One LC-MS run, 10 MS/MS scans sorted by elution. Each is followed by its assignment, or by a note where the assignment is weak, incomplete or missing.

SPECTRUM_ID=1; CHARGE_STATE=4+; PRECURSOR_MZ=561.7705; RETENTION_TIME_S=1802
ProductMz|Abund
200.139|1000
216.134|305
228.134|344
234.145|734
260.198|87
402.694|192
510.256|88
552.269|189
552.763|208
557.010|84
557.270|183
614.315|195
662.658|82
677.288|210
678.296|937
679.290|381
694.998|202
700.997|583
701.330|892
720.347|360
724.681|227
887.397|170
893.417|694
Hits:
* AADGKHHSPDHAHEYSDKLK with an M+1 precursor, 90%
Calculated mass: 2242.0515 Da
Explained intensity: 36%
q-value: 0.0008
Source protein: Ribosomal silencing factor RsfS (rsfS, Q88DL6)
Residues: 117-136
Precursor neutral mass: 2243.053 Da (M+1 peak)
Residues the ladder does not order: G4-S8, P9-D10, H11-A12, H13-K18, L19-K20
Annotated peaks:
y18 3+ isotope	701.330
y18 3+	700.997
y12 2+	720.347
y19 3+	724.681
y10 2+	614.315
b8 2+	402.694
parent-NH3 4+	557.270
y8 2+	510.256
y2	260.198
parent-H2O 4+	557.010
y17 3+	662.658

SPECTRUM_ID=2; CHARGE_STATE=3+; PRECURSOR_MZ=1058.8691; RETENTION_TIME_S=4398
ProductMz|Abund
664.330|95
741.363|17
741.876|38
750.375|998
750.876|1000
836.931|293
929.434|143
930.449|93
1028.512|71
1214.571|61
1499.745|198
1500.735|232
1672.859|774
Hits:
* MPYSASIFNISAMSFGALSANAIAALN(+0.98)RGAR with an M+1 precursor, 15%
* MPYSASIFNISAMSFGALSAN(+0.98)AIAALNRGAR with an M+1 precursor, 15%
* MPYSASIFN(+0.98)ISAMSFGALSANAIAALNRGAR with an M+1 precursor, 10%
* MPYSASIFNISAMSFGALSANAIAALNRGAR with an M+2 precursor, 10%
Precursor neutral mass: 3173.585 Da (M+1 peak)
Annotated peaks for the leading candidate: no ion series assigned

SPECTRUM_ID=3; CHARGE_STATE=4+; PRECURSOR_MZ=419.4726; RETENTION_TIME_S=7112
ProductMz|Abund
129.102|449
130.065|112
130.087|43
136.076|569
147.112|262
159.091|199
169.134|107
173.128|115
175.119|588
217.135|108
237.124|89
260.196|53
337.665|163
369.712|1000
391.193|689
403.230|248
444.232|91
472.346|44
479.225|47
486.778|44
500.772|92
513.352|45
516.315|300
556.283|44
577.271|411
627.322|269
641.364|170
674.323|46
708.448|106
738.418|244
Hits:
* GKREESISLPWSER with an M+1 precursor, 90%
Calculated mass: 1672.8533 Da
Explained intensity: 34%
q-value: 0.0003
Source protein: Lipoprotein (PP_1204, Q88NK3)
Residues: 164-177
Precursor neutral mass: 1673.861 Da (M+1 peak)
Residues the ladder does not order: G1-S8, S12-E13
Annotated peaks:
y3	391.193
y1	175.119
y4	577.271
W immonium	159.091
y5 2+	337.665
b9 2+	500.772
b8 2+	444.232
y5	674.323

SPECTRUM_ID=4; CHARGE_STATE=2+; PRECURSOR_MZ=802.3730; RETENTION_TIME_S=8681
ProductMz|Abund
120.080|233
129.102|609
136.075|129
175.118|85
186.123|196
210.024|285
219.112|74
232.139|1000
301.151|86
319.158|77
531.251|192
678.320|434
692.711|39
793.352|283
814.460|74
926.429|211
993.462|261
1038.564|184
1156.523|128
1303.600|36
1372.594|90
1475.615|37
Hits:
* KGDFYSIDFPSN(+0.98)GR, 99%
Calculated mass: 1602.7314 Da
Explained intensity: 72%
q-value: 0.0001
Source protein: Uncharacterized protein (PP_1246, Q88NG3)
Residues: 513-526
Precursor neutral mass: 1602.731 Da
Residues the ladder does not order: S6-I7, P10-N12
Annotated peaks:
y2	232.139
y6	678.320
y7	793.352
y9	993.462
F immonium	120.080
b8	926.429
b2	186.123
y5	531.251
Y immonium	136.075
y10	1156.523
b12	1372.594
b3	301.151
y1	175.118
y13	1475.615
y11	1303.600

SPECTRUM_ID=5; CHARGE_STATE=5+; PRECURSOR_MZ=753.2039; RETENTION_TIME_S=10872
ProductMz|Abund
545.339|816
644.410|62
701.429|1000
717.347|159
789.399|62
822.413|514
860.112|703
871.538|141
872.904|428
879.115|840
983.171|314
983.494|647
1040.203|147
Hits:
* LREGEFREVC(+57.02)PGQADPSRPALVIGPGTGLGVGSLLR with an M+1 precursor, 90%
Calculated mass: 3759.9843 Da
Explained intensity: 84%
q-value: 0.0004
Source protein: Glucokinase (glk, Q88P42)
Residues: 111-146
Precursor neutral mass: 3760.983 Da (M+1 peak)
Residues the ladder does not order: L1-D15, P16-L21, P25-T27, G32-R36
Annotated peaks:
y7	701.429
b24 3+	879.115
y5	545.339
b23 3+	860.112
b22 3+	822.413
b15 2+	872.904
b28 3+	983.171
y9	871.538
y6	644.410
b21 3+	789.399

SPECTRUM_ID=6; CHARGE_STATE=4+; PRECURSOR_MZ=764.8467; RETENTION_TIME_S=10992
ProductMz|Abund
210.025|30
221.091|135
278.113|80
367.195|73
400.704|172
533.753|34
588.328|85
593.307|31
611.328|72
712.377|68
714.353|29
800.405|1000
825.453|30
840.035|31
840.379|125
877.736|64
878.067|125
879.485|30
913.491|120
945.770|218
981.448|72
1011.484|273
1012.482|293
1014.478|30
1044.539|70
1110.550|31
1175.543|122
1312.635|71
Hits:
* GYGFIN(+0.98)EEGKSDDLFAHYSAIQMDGYK, 50%
* GYGFINEEGKSDDLFAHYSAIQMDGYK with an M+1 precursor, 35%
Source protein: Cold shock-like protein CspD (cspD, Q88FS3)
Residues: 14-40
Precursor neutral mass: 3055.358 Da
Annotated peaks for the leading candidate:
y9	1012.482
b2	221.091
y23 3+	878.067
y22 3+	840.379
y10	1175.543
b3	278.113
y3	367.195

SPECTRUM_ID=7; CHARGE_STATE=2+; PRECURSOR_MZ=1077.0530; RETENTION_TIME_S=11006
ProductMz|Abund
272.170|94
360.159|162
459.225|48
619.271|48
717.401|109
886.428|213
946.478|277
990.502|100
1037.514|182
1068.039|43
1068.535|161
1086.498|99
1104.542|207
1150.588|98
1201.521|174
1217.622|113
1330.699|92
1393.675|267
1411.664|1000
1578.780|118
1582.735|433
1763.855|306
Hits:
* FLKGQGQGWLTAEYGMLPR with an M+1 precursor, 90%
Calculated mass: 2151.0935 Da
Explained intensity: 36%
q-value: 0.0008
Source protein: Ribonuclease PH (rph, Q88C89)
Residues: 51-69
Precursor neutral mass: 2152.091 Da (M+1 peak)
Residues the ladder does not order: F1-L2, G4-Q5, G6-Q7, G8-W9, T11-L17, P18-R19
Annotated peaks:
y16	1763.855
y17 2+	946.478
y12	1393.675
y9	1037.514
parent-NH3 2+ isotope	1068.535
y14	1578.780
y10	1150.588
y2	272.170
parent-NH3 2+	1068.039

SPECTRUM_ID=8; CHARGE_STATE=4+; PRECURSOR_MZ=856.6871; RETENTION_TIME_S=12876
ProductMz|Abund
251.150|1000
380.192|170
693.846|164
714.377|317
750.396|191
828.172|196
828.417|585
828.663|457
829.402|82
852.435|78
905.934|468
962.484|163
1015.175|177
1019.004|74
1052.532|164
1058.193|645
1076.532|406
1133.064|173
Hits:
* LHETLQELGHLDLIVC(+57.02)GFMSHSSVSTTVRR with an M+1 precursor, 55%
Precursor neutral mass: 3422.719 Da (M+1 peak)
Annotated peaks:
b2	251.150
y28 3+	1058.193
y16 2+	905.934
y19 2+	1076.532
b13 2+	750.396
y27 3+	1015.175
y20 2+	1133.064
b3	380.192
b12 2+	693.846
y17 2+	962.484
y18 2+	1019.004

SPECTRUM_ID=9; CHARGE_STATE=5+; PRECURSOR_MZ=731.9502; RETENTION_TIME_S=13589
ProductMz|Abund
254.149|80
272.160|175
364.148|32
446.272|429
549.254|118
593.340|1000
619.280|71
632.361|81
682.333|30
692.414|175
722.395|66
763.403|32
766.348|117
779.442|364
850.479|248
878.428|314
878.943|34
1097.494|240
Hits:
* GITFDTGGISLKPGAGMDEMKYDMC(+57.02)GAASVFGTLR with an M+2 precursor, 50%
* GITFDTGGISLKPGAGM(+15.99)DEMKFDMC(+57.02)GAASVFGTLR with an M+2 precursor, 10%
Precursor neutral mass: 3654.715 Da (M+2 peak)
Annotated peaks for the leading candidate:
y5	593.340
y4	446.272
y7	779.442
y8	850.479
b3	272.160
y6	692.414
b3-H2O	254.149
internal TFD	364.148

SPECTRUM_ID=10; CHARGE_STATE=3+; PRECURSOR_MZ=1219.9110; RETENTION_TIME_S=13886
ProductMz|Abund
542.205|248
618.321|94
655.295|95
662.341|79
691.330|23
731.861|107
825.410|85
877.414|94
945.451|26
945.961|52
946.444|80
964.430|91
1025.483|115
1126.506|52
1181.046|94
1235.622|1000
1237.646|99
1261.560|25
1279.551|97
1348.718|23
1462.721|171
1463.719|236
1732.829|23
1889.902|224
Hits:
* LGDEYLWSPSM(+15.99)PC(+57.02)TLPAEEDIPIAEYGSSNIGK with an M+2 precursor, 90%
Calculated mass: 3654.6746 Da
Explained intensity: 79%
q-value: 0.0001
Source protein: Glutamate--cysteine ligase (gshA, Q88R90)
Residues: 94-126
Precursor neutral mass: 3656.711 Da (M+2 peak)
Residues the ladder does not order: L1-L6, P9-M11, P12-L15, P16-E19, P22-I23, A24-E25, G27-K33
Annotated peaks:
y12	1235.622
internal PAEED	542.205
y14	1463.719
y18	1889.902
y10	1025.483
b7	877.414
y22 2+	1181.046
y12 2+	618.321
b8	964.430
y8	825.410
b8-H2O	946.444
y7	662.341
y18 2+ isotope	945.961
y18 2+	945.451
b6	691.330
y13	1348.718

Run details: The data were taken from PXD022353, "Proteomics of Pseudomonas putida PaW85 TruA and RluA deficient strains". Sample origin: Pseudomonas putida KT2440. The peptides result from digestion with trypsin. The data come from LTQ Orbitrap XL.